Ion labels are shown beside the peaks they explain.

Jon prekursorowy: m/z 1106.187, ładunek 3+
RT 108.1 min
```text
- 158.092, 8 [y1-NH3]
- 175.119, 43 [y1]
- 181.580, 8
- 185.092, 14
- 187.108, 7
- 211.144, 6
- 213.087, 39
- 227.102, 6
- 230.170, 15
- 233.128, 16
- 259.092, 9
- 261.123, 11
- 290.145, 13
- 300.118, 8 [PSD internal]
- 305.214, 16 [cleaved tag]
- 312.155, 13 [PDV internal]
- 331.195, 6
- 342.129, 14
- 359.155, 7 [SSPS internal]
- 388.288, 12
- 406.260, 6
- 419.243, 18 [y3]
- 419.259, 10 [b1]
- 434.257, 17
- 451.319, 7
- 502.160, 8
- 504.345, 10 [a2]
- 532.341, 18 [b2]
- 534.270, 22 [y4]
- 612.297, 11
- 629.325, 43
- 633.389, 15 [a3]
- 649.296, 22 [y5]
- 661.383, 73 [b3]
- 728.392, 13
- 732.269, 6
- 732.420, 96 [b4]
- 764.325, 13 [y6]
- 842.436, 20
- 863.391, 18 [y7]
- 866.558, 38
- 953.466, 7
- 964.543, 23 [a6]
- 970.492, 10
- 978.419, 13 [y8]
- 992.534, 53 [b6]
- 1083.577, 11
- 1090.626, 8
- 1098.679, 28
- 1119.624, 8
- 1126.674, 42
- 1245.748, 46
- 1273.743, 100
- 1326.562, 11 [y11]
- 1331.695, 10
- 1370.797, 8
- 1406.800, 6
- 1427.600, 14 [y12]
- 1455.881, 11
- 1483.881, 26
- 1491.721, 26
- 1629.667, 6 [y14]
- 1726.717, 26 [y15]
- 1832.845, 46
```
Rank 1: [TMTpro]-NLEAPYIPDVSSPSDTSNFDVDDDMLR (99%)
Mods: a TMTpro tag on the N-terminus | Calculated monoisotopic mass: 3315.5414 Da | Species: Mus musculus | Order taken from the database: P5-Y6, I7-S12, S14-D15, S17-F19, M25-L26
Looks chimeric with: [TMTpro]-EK[TMTpro]PYFPIPEDC[Carbamidomethyl]TFIQNVPLEDR (3+, m/z 1105.91): y2 at 290.145, y5 at 629.325, y6 at 728.392, y7 at 842.436, b2 at 866.558, y8 at 970.492, y9 at 1083.577, b4 at 1126.674, b5 at 1273.743, y11 at 1331.695, b6 at 1370.797, b7 at 1483.881, y12 at 1491.721, y15 at 1832.845

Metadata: Species sampled: Mus musculus. Conditions of this sample: material: chondrocytes; extract: total protein (unenriched); fraction: 04. The proteins were cleaved with trypsin. The data come from Orbitrap Fusion Lumos.